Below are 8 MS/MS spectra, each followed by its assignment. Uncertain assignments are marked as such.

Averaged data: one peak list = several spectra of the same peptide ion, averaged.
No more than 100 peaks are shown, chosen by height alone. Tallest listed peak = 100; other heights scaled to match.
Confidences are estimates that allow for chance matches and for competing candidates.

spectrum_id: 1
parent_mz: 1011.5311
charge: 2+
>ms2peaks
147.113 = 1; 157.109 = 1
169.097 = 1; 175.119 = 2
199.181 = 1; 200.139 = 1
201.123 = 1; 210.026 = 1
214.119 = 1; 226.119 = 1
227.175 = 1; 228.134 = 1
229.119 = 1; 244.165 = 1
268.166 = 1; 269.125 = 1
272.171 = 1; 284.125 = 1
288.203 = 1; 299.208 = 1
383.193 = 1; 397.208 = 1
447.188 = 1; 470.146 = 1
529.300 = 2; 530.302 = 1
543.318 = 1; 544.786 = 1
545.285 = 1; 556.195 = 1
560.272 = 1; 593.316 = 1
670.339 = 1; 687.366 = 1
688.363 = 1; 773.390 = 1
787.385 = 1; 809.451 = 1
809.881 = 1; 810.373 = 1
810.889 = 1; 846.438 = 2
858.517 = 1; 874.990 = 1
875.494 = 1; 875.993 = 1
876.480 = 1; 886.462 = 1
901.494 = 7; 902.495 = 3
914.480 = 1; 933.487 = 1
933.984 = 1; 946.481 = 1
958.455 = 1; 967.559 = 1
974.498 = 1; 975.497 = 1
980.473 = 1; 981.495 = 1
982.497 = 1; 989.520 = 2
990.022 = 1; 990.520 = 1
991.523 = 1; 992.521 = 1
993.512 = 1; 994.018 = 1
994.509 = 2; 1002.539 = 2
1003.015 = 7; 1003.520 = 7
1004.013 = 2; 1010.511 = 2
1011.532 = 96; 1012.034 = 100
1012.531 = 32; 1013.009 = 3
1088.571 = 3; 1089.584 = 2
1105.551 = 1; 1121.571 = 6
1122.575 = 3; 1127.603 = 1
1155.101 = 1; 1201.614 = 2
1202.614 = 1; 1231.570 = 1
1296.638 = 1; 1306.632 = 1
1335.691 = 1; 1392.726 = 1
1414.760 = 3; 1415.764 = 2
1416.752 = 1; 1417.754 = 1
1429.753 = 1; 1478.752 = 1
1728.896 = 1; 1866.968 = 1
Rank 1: RHGLEQTIADTLGPGGIMR (highly likely)
What each peak is:
* 175.119 = y1
* 687.366 = y7
* 901.494 = y9
* 1429.753 = y14
* 1728.896 = y17
* 933.487 = y18²⁺
* 593.316 = b5
* 1121.571 = b10
* 1335.691 = b12
* 1392.726 = b13
* 157.109 = y1-H2O
* 670.339 = y7-NH3
* 989.520 = b9-NH3
* 1003.015 = parent-NH3²⁺
* 1011.532 = parent²⁺
* 228.134 = int(GGI)
* 268.166 = int(LGP)
* 269.125 = int(GPGG)
* 902.495 = y9 M+1
* 933.984 = y18²⁺ M+1
* 990.520 = b9-NH3 M+1
* 991.523 = b9-NH3 M+2
* 992.521 = b9-NH3 M+3
* 1003.520 = parent-NH3²⁺ M+1
* 1004.013 = parent-NH3²⁺ M+2
* 1012.034 = parent²⁺ M+1
* 1012.531 = parent²⁺ M+2
* 1122.575 = b10 M+1

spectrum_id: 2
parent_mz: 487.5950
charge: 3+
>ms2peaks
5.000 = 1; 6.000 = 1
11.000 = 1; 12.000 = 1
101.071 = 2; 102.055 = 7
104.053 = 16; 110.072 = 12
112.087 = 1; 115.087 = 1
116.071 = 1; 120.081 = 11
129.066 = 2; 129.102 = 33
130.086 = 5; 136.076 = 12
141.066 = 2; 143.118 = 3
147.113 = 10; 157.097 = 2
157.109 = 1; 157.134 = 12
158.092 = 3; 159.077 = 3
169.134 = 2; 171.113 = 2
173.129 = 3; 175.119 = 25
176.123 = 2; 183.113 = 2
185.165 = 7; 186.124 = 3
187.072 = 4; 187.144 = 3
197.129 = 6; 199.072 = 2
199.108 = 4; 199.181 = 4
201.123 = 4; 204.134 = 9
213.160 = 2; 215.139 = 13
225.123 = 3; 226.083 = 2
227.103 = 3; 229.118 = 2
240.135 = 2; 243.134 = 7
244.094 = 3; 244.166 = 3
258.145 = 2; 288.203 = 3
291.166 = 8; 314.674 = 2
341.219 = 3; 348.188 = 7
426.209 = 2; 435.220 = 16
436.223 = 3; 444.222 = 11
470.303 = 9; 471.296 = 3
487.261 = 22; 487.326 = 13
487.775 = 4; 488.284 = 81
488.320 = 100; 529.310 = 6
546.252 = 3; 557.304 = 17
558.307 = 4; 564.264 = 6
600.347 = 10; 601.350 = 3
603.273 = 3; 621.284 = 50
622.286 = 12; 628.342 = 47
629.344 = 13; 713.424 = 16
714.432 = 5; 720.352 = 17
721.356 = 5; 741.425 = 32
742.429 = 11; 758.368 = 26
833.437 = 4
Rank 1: RGETLAIVGESGSGK (about even); else RGETIALVGESGSGK (about even)
The sequence fits with Ile and with Leu.
What each peak is (best match):
* 147.113 = y1
* 204.134 = y2
* 291.166 = y3
* 348.188 = y4
* 435.220 = y5
* 564.264 = y6
* 621.284 = y7
* 720.352 = y8
* 833.437 = y9
* 444.222 = b4
* 557.304 = b5
* 628.342 = b6
* 314.674 = b6²⁺
* 741.425 = b7
* 129.102 = y1-H2O
* 130.086 = y1-NH3
* 186.124 = y2-H2O
* 546.252 = y6-H2O
* 603.273 = y7-H2O
* 426.209 = b4-H2O
* 529.310 = a5
* 600.347 = a6
* 713.424 = a7
* 157.097 = int(VG)
* 159.077 = int(GE-CO)
* 185.165 = int(IV-CO)
* 187.072 = int(GE)
* 187.144 = int(TL-CO)
* 197.129 = int(TL-H2O)
* 213.160 = int(IV)
* 215.139 = int(TL)
* 341.219 = int(AIVG)
* 102.055 = immonium E
* 112.087 = immonium R-NH3
* 436.223 = y5 M+1
* 558.307 = b5 M+1
* 601.350 = a6 M+1
* 622.286 = y7 M+1
* 629.344 = b6 M+1
* 714.432 = a7 M+1
* 721.356 = y8 M+1
* 742.429 = b7 M+1

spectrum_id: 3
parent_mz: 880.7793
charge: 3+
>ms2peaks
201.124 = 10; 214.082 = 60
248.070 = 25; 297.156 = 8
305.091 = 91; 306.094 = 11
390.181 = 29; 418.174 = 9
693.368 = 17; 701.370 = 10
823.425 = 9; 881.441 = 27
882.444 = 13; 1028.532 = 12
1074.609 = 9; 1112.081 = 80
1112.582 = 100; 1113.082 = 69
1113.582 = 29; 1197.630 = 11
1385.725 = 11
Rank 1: SC(cam)GLPAGAVQAIDNPDRALVSEMLR (about even)
What each peak is:
* 1074.609 = y9
* 1112.081 = y21²⁺
* 248.070 = b2
* 305.091 = b3
* 418.174 = b4
* 390.181 = a4
* 297.156 = int(PAGA)
* 306.094 = b3 M+1
* 1112.582 = y21²⁺ M+1
* 1113.082 = y21²⁺ M+2
* 1113.582 = y21²⁺ M+3

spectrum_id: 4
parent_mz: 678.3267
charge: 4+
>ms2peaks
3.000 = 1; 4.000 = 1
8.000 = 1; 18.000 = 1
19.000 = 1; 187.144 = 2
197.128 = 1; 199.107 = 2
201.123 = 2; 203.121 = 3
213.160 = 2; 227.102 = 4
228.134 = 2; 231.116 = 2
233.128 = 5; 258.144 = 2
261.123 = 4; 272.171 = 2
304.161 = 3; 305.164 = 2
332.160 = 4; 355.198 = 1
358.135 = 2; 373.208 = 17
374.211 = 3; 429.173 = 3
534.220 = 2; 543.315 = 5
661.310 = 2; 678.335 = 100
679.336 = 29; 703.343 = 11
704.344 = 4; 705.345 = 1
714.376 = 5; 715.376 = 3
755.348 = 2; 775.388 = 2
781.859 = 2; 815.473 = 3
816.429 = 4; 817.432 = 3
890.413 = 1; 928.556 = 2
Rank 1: SDPYAFEAQMRPETASLIC(cam)GLPEK (about even)
What each peak is:
* 373.208 = y3
* 543.315 = y5
* 703.343 = y6
* 816.429 = y7
* 534.220 = b5
* 258.144 = y2-H2O
* 355.198 = y3-H2O
* 678.335 = parent⁴⁺
* 199.107 = int(PE-CO)
* 201.123 = int(SL)
* 227.102 = int(PE)
* 233.128 = int(PY-CO)
* 261.123 = int(PY)
* 332.160 = int(PYA)
* 374.211 = y3 M+1
* 704.344 = y6 M+1
* 705.345 = y6 M+2
* 817.432 = y7 M+1

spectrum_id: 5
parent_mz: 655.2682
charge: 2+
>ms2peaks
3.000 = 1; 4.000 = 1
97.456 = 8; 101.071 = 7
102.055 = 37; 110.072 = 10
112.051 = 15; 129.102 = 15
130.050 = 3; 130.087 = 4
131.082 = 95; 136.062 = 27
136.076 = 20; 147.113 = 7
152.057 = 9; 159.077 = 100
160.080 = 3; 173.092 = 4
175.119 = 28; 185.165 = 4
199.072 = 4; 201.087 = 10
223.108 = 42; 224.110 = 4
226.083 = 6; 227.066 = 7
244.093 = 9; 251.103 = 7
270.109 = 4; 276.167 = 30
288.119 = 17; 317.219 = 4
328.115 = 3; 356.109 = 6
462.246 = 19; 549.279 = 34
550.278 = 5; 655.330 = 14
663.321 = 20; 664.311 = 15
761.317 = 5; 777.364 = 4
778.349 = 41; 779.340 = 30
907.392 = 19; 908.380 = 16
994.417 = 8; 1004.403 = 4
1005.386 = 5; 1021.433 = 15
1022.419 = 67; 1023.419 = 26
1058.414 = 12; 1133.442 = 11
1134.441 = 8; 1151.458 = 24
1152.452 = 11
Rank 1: SAEN(deam)ENN(deam)SWTR (about even); else SAEN(deam)EN(deam)NSWTR (about even); else SAENEN(deam)N(deam)SWTR (less likely)
These differ only in where the modification sits.
What each peak is (best match):
* 175.119 = y1
* 276.167 = y2
* 462.246 = y3
* 549.279 = y4
* 664.311 = y5
* 778.349 = y6
* 907.392 = y7
* 1022.419 = y8
* 1151.458 = y9
* 159.077 = b2
* 288.119 = b3
* 761.317 = y6-NH3
* 1004.403 = y8-H2O
* 1005.386 = y8-NH3
* 1133.442 = y9-H2O
* 270.109 = b3-H2O
* 131.082 = a2
* 173.092 = int(AE-CO)
* 201.087 = int(AE)
* 226.083 = int(EN-H2O)
* 244.093 = int(EN)
* 102.055 = immonium E
* 160.080 = b2 M+1
* 550.278 = y4 M+1
* 779.340 = y6 M+1
* 908.380 = y7 M+1
* 1023.419 = y8 M+1
* 1134.441 = y9-H2O M+1
* 1152.452 = y9 M+1

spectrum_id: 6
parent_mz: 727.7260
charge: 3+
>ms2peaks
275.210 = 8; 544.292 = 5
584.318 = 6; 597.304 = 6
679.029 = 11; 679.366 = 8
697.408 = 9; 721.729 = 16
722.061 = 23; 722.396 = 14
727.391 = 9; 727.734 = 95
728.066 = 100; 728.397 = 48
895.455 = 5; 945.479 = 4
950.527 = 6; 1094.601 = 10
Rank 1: RNLAELPASAAHSHQHSVKK (highly likely)
What each peak is:
* 275.210 = y2
* 950.527 = y8
* 544.292 = y9²⁺
* 584.318 = b5
* 697.408 = b6
* 1094.601 = b11
* 895.455 = b17-H2O²⁺
* 945.479 = b18-NH3²⁺
* 721.729 = parent-H2O³⁺
* 722.061 = parent-NH3³⁺
* 727.734 = parent³⁺
* 722.396 = parent-NH3³⁺ M+1
* 728.066 = parent³⁺ M+1
* 728.397 = parent³⁺ M+2

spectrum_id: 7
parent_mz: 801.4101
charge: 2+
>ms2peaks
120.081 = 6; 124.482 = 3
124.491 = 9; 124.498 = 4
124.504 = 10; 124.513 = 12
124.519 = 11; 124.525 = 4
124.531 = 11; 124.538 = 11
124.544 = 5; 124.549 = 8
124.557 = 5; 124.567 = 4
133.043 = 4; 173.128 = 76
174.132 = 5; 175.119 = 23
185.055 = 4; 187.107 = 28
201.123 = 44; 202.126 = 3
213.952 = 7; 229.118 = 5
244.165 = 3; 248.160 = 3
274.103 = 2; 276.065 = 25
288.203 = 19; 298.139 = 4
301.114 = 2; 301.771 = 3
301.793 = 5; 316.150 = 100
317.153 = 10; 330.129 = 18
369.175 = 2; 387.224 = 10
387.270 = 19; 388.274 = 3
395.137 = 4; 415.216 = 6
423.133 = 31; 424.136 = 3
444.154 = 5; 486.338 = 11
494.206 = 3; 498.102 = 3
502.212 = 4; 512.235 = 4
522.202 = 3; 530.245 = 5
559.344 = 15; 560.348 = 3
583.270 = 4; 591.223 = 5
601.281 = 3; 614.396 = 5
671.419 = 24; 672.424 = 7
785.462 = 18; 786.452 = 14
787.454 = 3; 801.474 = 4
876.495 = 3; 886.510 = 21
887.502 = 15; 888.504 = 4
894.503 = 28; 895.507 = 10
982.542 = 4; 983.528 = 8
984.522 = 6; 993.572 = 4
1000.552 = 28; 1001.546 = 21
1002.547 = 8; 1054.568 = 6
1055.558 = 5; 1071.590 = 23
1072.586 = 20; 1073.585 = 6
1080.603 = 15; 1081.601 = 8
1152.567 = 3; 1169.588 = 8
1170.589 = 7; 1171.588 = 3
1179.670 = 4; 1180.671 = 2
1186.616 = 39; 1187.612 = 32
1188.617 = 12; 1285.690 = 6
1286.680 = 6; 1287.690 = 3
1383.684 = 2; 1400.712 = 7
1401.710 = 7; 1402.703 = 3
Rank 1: SLDVDANTN(deam)GQVVIR (about even); else SLDVDAN(deam)TNGQVVIR (about even)
These differ only in where the modification sits.
What each peak is (best match):
* 175.119 = y1
* 288.203 = y2
* 387.270 = y3
* 486.338 = y4
* 614.396 = y5
* 671.419 = y6
* 786.452 = y7
* 887.502 = y8
* 1401.710 = y13
* 201.123 = b2
* 316.150 = b3
* 415.216 = b4
* 530.245 = b5
* 601.281 = b6
* 983.528 = y9-H2O
* 1054.568 = y10-H2O
* 1055.558 = y10-NH3
* 1169.588 = y11-H2O
* 1383.684 = y13-H2O
* 298.139 = b3-H2O
* 512.235 = b5-H2O
* 583.270 = b6-H2O
* 173.128 = a2
* 387.224 = a4
* 229.118 = int(LD)
* 274.103 = int(TN(deam)G)
* 301.114 = int(DAN)
* 330.129 = int(DVD)
* 174.132 = a2 M+1
* 202.126 = b2 M+1
* 317.153 = b3 M+1
* 388.274 = y3 M+1
* 672.424 = y6 M+1
* 787.454 = y7 M+1
* 888.504 = y8 M+1
* 984.522 = y9-H2O M+1
* 1170.589 = y11-H2O M+1
* 1171.588 = y11-H2O M+2
* 1402.703 = y13 M+1

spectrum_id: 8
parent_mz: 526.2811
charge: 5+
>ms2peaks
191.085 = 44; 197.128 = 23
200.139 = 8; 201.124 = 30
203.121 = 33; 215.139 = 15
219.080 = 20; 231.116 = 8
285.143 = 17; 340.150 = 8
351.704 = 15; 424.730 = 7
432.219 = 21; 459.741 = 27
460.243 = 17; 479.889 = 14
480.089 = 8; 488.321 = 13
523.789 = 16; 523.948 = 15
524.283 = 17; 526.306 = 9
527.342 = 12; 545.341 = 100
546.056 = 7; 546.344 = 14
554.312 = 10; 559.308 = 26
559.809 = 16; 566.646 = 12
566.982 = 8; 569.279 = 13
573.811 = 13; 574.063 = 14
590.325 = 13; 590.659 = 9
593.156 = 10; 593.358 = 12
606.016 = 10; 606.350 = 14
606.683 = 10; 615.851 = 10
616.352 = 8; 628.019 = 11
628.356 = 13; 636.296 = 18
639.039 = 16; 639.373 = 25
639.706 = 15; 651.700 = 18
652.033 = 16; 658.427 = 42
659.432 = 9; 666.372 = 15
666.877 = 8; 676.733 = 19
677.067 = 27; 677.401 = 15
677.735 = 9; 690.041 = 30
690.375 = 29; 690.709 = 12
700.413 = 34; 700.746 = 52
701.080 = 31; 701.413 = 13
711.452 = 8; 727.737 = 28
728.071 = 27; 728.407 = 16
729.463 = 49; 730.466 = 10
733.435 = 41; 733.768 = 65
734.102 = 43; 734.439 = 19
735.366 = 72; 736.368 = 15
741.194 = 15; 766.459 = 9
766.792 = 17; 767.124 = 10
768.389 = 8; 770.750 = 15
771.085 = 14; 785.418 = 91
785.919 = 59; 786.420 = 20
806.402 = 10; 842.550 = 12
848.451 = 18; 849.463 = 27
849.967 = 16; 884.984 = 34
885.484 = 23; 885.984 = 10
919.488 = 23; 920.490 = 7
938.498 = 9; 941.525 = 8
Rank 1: SMVELDALAKPYRFPLAGVHGAER (almost certain)
What each peak is:
* 432.219 = y4
* 569.279 = y5
* 285.143 = y5²⁺
* 785.418 = y14²⁺
* 523.948 = y14³⁺
* 849.463 = y15²⁺
* 566.646 = y15³⁺
* 884.984 = y16²⁺
* 590.325 = y16³⁺
* 941.525 = y17²⁺
* 628.019 = y17³⁺
* 651.700 = y18³⁺
* 690.041 = y19³⁺
* 727.737 = y20³⁺
* 770.750 = y21³⁺
* 219.080 = b2
* 191.085 = a2
* 524.283 = y14³⁺ M+1
* 566.982 = y15³⁺ M+1
* 590.659 = y16³⁺ M+1
* 628.356 = y17³⁺ M+1
* 652.033 = y18³⁺ M+1
* 690.375 = y19³⁺ M+1
* 690.709 = y19³⁺ M+2
* 728.071 = y20³⁺ M+1
* 728.407 = y20³⁺ M+2
* 771.085 = y21³⁺ M+1
* 785.919 = y14²⁺ M+1
* 786.420 = y14²⁺ M+2
* 849.967 = y15²⁺ M+1
* 885.484 = y16²⁺ M+1
* 885.984 = y16²⁺ M+2

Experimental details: The sample is from Escherichia coli. Fragmentation type: HCD.